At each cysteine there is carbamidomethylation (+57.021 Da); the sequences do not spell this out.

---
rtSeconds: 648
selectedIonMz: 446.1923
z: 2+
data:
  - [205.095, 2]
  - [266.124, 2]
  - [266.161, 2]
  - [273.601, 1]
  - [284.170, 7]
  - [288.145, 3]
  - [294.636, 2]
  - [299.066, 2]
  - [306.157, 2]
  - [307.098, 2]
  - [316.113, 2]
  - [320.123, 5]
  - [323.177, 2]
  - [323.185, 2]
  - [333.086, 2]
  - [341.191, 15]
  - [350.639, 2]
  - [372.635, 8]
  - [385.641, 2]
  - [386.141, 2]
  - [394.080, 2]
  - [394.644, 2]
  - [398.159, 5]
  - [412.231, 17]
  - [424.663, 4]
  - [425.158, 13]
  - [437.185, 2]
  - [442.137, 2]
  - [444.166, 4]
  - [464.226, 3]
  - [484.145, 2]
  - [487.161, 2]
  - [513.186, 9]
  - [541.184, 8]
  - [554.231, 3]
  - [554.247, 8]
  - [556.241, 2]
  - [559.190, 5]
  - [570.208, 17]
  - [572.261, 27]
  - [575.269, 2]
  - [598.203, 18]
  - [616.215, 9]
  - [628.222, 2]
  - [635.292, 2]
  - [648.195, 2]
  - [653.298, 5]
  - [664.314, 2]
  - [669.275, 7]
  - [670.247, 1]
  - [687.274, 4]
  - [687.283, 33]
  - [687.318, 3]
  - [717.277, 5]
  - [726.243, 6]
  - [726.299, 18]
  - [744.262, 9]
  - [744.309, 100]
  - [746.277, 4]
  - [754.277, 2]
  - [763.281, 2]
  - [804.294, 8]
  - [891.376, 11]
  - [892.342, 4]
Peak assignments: 284.17 -> y2 | 341.19 -> y3 | 412.23 -> y4 | 572.26 -> y5 | 687.28 -> y6 | 744.31 -> y7 | 205.10 -> b2 | 320.12 -> b3 | 266.16 -> y2-H2O | 669.28 -> y6-H2O | 726.30 -> y7-H2O | 437.19 -> parent-H2O^2 | 891.38 -> parent | 266.12 -> int. AGH | 333.09 -> int. GDC
Candidate: FGDCAGHK, high
Mods: only the fixed ones; Molecular formula: C37H54N12O12S; Calculated mass: 890.3705 Da; Share of listed intensity explained: 54%; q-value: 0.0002; Source protein: FAD-dependent dehydrogenase (CCNA_01490, A0A0H3C7H0); Taxon: Caulobacter vibrioides; Residues whose order the peaks leave open: H7-K8

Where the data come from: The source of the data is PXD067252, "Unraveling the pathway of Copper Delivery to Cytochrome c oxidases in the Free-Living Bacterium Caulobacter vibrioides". Sample: Caulobacter vibrioides NA1000. Sample conditions: strain: NA1000; material: whole cells. Digestion protease: trypsin. Mass spectrometer used: timsTOF Pro.